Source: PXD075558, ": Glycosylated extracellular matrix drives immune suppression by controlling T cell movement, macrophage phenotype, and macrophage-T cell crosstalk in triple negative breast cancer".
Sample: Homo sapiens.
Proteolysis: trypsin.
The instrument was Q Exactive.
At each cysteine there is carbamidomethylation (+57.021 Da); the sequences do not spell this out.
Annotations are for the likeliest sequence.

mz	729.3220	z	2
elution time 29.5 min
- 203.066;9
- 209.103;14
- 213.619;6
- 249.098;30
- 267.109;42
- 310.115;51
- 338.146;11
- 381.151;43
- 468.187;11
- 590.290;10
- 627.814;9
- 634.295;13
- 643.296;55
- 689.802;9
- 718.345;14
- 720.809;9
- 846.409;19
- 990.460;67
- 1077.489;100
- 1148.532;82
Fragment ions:
590.290: y6
718.345: y7
846.409: y9
990.460: y11
1077.489: y12
1148.532: y13
643.296: y14^2+
310.115: b2
381.151: b3
468.187: b4
634.295: y14-H2O^2+
720.809: prec-NH3^2+
209.103: internal HA
Leading candidate: (+43.01)-EHASGSGAQSEAAGR [0.90]
Chemical formula: C55H88N22O25 | Calculated mass: 1456.6291 Da | Mass error: +0.2 ppm | Explained intensity: 81% | Bonds covered: 7 of 14 | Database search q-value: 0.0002 | Source protein: Nuclear mitotic apparatus protein 1 (NUMA1, Q14980) | Position in protein: 1100-1114 | Residues the ladder does not order: G5-S6, G7-A8, S10-R15